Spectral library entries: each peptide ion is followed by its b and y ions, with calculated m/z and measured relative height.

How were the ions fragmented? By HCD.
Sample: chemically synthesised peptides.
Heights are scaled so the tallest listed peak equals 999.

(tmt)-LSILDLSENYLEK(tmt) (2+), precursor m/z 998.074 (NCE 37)
343.254	559	b1
376.276	739	y1
430.286	809	b2
505.318	430	y2
543.370	529	b3
618.402	290	y3
656.454	290	b4
771.481	999	b5
781.466	180	y4
884.565	200	b6
895.509	190	y5
971.597	120	b7
1024.551	90	y6
1100.640	90	b8
1111.583	200	y7
1214.683	140	b9
1224.667	230	y8
1339.694	140	y9
1377.746	80	b10
1452.778	110	y10
1490.830	40	b11
1565.862	30	y11
1619.873	40	b12
1652.894	80	y12

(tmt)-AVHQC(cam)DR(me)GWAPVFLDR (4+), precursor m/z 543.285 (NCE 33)
175.119	250	y1
269.171	110	b3(2+)
275.653	50	y4(2+)
290.146	50	y2
301.207	40	b1
333.200	100	b4(2+)
373.713	330	y6(2+)
400.276	320	b2
403.230	230	y3
451.894	130	b9(3+)
475.573	509	b10(3+)
507.924	130	b11(3+)
537.335	190	b3
540.947	80	b12(3+)
550.298	799	y4
590.955	30	y14(3+)
615.841	30	y10(2+)
649.367	270	y5
673.354	60	y11(2+)
677.338	230	b9(2+)
712.856	999	b10(2+)
746.420	340	y6
753.370	200	y12(2+)
761.383	30	b11(2+)
810.917	140	b12(2+)
817.399	220	y13(2+)
884.451	40	b13(2+)

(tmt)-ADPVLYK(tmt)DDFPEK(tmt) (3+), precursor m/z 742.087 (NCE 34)
301.207	100	b1
376.276	160	y1
416.234	999	b2
505.318	30	y2
602.371	300	y3
612.355	90	b4
623.384	70	b7(2+)
668.879	50	y7(2+)
680.897	180	b8(2+)
725.440	90	b5
738.411	719	b9(2+)
749.440	509	y4
806.953	110	y9(2+)
811.945	100	b10(2+)
864.466	150	y5
888.503	30	b6
905.014	799	y11(2+)
924.993	30	b12(2+)
962.527	70	y12(2+)
979.493	70	y6
1475.815	10	b9

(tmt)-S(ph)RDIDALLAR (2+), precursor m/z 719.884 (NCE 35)
175.119	729	y1
246.156	70	y2
359.240	50	y3
397.169	20	b1
472.324	90	y4
521.804	30	y9(2+)
543.361	999	y5
658.388	80	y6
771.472	210	y7
886.499	140	y8

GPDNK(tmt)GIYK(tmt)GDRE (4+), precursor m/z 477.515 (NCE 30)
155.081	60	b2
270.108	80	b3
304.162	50	y2
371.208	130	b5(2+)
384.151	30	b4
417.238	50	y5(2+)
456.261	10	b7(2+)
498.769	509	y6(2+)
508.636	230	y9(3+)
546.651	250	y10(3+)
555.311	110	y7(2+)
583.822	999	y8(2+)
584.993	509	y11(3+)
587.333	40	b12(3+)

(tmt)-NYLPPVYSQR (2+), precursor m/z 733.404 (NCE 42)
175.119	470	y1
303.178	60	y2
344.213	959	b1
390.210	70	y3
423.727	10	y7(2+)
507.276	999	b2
553.273	80	y4
620.361	689	b3
652.341	30	y5
717.413	40	b4
749.394	120	y6
846.447	460	y7
913.534	30	b6
959.531	70	y8
1122.594	40	y9

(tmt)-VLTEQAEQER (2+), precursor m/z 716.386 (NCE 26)
175.119	679	y1
304.162	50	y2
329.239	999	b1
432.220	440	y3
442.323	460	b2
543.370	190	b3
561.263	60	y4
632.300	100	y5
672.413	400	b4
760.358	360	y6
800.472	190	b5
871.509	230	b6
889.401	130	y7
990.449	370	y8
1000.551	430	b7
1103.533	729	y9
1128.610	120	b8
1257.652	280	b9

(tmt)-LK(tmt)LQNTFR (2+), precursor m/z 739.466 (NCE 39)
175.119	999	y1
322.187	290	y2
343.254	739	b1
423.235	130	y3
471.331	410	b4(2+)
528.352	290	b5(2+)
537.278	130	y4
568.343	20	y7(2+)
578.876	70	b6(2+)
652.411	40	b7(2+)
665.337	120	y5
700.512	310	b2
778.421	170	y6
813.596	90	b3
941.655	100	b4
1055.698	160	b5
1135.678	120	y7

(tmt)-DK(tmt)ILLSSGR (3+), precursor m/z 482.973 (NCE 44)
175.119	859	y1
232.140	120	y2
319.172	160	y3
345.197	729	b1
351.731	609	b2(2+)
406.204	370	y4
408.273	829	b3(2+)
464.815	999	b4(2+)
519.289	340	y5
521.357	260	b5(2+)
551.861	300	y8(2+)
564.873	100	b6(2+)
632.373	300	y6
702.455	50	b2
745.457	160	y7
815.539	40	b3

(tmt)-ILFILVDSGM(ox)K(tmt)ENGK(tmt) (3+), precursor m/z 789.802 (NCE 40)
343.254	999	b1
376.276	130	y1
433.297	200	y2
456.338	829	b2
517.324	170	y5(2+)
547.340	230	y3
590.842	10	y6(2+)
603.407	909	b3
662.868	60	y8(2+)
676.383	180	y4
716.491	569	b4
720.382	10	y9(2+)
769.916	20	y10(2+)
826.458	10	y11(2+)
829.575	320	b5
928.643	120	b6
1033.641	40	y5
1043.670	160	b7
1130.702	20	b8
1187.724	20	b9
1992.124	20	b14

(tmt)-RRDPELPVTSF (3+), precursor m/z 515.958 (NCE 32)
166.086	999	y1
253.118	621	y2
271.690	24	b2(2+)
329.203	146	b3(2+)
354.166	49	y3
386.271	85	b1
442.251	280	b5(2+)
498.793	500	b6(2+)
542.372	24	b2
547.319	353	b7(2+)
550.287	24	y5
596.854	999	b8(2+)
647.377	548	b9(2+)
657.399	317	b3
690.893	366	b10(2+)
883.495	24	b5
996.579	24	b6

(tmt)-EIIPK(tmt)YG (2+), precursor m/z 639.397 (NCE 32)
347.210	10	y4(2+)
359.213	480	b1
472.297	509	b2
520.349	240	b5(2+)
585.381	859	b3
596.361	40	y3
601.881	230	b6(2+)
682.434	10	b4
693.413	999	y4
806.497	170	y5
919.581	120	y6

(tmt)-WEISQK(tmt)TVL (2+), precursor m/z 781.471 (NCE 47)
231.170	170	y2
416.250	529	b1
545.292	999	b2
615.866	40	b6(2+)
658.376	230	b3
689.476	80	y4
745.408	160	b4
817.534	20	y5
873.467	80	b5
904.567	60	y6
1017.651	10	y7
1146.693	20	y8